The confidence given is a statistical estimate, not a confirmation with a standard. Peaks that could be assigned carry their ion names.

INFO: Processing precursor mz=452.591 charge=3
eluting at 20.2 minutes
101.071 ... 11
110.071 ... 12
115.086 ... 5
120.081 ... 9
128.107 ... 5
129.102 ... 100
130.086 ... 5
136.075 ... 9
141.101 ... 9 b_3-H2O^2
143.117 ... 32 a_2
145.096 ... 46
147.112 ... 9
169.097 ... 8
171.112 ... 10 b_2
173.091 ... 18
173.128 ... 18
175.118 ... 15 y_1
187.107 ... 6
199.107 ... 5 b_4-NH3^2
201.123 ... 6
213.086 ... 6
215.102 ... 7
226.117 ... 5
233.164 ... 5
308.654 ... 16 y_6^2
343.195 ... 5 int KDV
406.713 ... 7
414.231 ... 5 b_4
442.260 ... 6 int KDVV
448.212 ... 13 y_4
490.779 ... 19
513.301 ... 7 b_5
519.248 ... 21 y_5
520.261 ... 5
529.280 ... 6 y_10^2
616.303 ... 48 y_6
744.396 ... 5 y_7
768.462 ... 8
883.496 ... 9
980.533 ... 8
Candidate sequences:
1. GLKDVVKPASGER	99%
PTMs: none; Chemical formula: C58H102N18O19; Share of listed intensity explained: 37%; Backbone bonds with an ion: 9 of 12; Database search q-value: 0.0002; Protein match: Pyridoxamine 5'-phosphate oxidase N-terminal domain-containing protein (NITMOv2_1496, A0A0K2GBG9)

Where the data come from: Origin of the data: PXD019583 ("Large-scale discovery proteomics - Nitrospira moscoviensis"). Sample organism: Nitrospira moscoviensis. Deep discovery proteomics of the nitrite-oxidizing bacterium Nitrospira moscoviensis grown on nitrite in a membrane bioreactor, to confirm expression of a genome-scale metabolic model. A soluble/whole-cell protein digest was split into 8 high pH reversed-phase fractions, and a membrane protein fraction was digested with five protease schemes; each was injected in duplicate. Recorded for this sample: run type: fraction series; strain: M-1; genome: NZ_CP011801.1; material: cells; medium: NOB mineral salts medium with nitrite; setting: membrane bioreactor, steady state; extract: soluble protein fraction, high pH reversed-phase fractionated; fraction: high pH fraction 3. The digestion used trypsin. MS/MS acquired on Q Exactive.